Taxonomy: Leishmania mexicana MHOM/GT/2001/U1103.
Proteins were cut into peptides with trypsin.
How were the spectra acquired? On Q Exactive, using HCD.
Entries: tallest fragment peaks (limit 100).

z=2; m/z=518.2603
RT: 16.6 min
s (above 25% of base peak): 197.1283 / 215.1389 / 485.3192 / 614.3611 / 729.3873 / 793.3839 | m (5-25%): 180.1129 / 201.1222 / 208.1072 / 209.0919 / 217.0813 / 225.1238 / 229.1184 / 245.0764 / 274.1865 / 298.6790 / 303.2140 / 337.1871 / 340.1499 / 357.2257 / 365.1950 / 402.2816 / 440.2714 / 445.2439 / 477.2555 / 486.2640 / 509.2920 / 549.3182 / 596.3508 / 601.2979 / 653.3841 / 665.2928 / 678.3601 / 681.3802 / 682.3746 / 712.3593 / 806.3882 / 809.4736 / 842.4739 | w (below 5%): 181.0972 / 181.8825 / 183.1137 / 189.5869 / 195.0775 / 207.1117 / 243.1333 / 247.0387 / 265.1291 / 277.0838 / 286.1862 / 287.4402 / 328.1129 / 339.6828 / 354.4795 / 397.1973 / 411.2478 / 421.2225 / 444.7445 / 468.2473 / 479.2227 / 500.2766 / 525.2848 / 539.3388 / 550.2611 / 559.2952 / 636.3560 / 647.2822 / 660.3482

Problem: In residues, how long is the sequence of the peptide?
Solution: Peptide length = 8 residues.

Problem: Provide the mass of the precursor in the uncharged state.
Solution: The m/z less the proton mass (1.00728), all multiplied by 2, is 1034.506 Da.

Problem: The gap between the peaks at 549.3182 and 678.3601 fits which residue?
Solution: Observed 129.0419, residue mass 129.0426, matched to glutamate (E).

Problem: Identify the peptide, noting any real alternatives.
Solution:
* ELDEM[Oxidation]VRK - firm

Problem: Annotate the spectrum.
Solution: 303.2140 y2, 402.2816 y3, 549.3182 y4, 678.3601 y5, 339.6828 y5++, 793.3839 y6, 397.1973 y6++, 243.1333 b2, 286.1862 y2-NH3, 485.3192 y4-CH4SO, 614.3611 y5-CH4SO, 660.3482 y5-H2O, 729.3873 y6-CH4SO, 365.1950 y6-CH4SO++, 842.4739 y7-CH4SO, 225.1238 b2-H2O, 340.1499 b3-H2O, 215.1389 a2, 486.2640 precursor-CH4SO++

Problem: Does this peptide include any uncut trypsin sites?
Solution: After R7; 1 in total.